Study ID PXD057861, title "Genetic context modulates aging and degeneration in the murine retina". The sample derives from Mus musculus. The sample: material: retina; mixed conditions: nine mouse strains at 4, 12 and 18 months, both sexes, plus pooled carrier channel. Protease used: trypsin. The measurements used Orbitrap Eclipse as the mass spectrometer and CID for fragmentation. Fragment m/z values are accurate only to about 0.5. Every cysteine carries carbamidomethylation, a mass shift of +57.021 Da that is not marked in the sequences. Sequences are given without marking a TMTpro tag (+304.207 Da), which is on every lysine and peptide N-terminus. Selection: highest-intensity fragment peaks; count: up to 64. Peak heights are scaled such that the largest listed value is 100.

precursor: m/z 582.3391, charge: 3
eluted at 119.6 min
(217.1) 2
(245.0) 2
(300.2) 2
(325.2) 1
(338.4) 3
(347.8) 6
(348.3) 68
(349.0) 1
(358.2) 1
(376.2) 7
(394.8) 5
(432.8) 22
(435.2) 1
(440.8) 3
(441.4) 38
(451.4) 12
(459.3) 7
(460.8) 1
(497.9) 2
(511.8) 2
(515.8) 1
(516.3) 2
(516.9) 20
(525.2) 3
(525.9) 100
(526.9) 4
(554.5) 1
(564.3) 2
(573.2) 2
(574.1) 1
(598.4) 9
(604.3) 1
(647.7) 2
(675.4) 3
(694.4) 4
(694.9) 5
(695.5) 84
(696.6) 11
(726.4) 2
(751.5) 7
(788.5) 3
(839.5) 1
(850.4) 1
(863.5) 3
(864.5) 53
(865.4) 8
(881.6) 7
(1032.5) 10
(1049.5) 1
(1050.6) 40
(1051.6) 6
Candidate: ANNFLWPFK - near certain, 99%
Mods: only the fixed ones
Elemental formula: C73[13C]14H127N15[15N]4O18
Bond coverage: 5 of 8
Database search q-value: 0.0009
From protein: Large ribosomal subunit protein uL30 (Rpl7, P14148)
Species: Mus musculus
Observed mass: 1743.995 Da
Peptide ends: one end was not made by the enzyme
Marked peaks:
348.3 → a1+
432.8 → b5++
441.4 → y4++
451.4 → y1+
516.9 → b6-H2O++
525.9 → b6++
598.4 → y2+
695.5 → y3+
696.6 → y3+ isotope
751.5 → b4+
864.5 → b5+
865.4 → b5+ isotope
881.6 → y4+
1032.5 → b6-H2O+
1050.6 → b6+
1051.6 → b6+ isotope